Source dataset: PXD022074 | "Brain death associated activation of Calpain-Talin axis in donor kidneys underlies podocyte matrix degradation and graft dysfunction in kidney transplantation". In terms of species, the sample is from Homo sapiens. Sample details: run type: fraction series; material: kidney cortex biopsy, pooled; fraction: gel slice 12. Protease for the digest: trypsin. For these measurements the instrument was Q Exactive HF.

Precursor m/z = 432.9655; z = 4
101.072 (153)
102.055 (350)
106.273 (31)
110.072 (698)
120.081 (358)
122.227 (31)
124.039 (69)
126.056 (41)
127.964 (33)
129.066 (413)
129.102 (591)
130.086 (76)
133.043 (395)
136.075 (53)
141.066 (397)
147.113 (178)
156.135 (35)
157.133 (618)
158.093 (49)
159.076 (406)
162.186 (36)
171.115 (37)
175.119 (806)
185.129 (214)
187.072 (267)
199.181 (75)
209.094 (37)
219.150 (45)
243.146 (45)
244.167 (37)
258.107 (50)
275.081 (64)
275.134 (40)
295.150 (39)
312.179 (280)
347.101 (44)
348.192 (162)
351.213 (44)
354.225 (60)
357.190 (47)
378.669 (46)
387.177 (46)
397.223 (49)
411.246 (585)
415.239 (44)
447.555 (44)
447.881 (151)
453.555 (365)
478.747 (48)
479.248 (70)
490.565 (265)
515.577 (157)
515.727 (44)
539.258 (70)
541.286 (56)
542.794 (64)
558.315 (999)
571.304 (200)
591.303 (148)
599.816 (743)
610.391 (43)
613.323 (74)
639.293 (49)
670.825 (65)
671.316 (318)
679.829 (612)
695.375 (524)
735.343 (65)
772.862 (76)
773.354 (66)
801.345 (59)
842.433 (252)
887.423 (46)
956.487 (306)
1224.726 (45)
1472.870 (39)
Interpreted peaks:
101.07 → AG-CO internal
102.06 → immonium E
110.07 → immonium H
120.08 → immonium F
129.07 → AG internal
133.04 → immonium C(cam)
157.13 → a2
158.09 → y1-NH3
159.08 → GE-CO internal
175.12 → y1
185.13 → b2
187.07 → GE internal
243.15 → KN internal
258.11 → AGE internal
275.08 → C(cam)GG internal
295.15 → y2-NH3
312.18 → y2
347.10 → GEC(cam) internal
348.19 → y5++
357.19 → GGKN internal
378.67 → b8-NH3++
411.25 → y3
453.56 → y11+++
478.75 → y7++
515.58 → y13+++
539.26 → y14+++
541.29 → y4-NH3
542.79 → y8++
558.32 → y4
571.30 → y9++
591.30 → y10-NH3++
599.82 → y10++
671.32 → y11-NH3++
679.83 → y11++
695.38 → y5
735.34 → y12-H2O++
772.86 → y13++
773.35 → b8
842.43 → y6
956.49 → y7
Likeliest peptide: LAGEC(cam)GGKNFHFVHR (very strong, 99%)
Mods: carbamidomethylation on C5 | Formula: C76H113N25O20S | Calculated monoisotopic mass: 1727.8314 Da | Error: +0.8 ppm | Source protein: Delta-1-pyrroline-5-carboxylate dehydrogenase, mitochondrial (ALDH4A1, P30038) | Order not shown by the fragments: G3-E4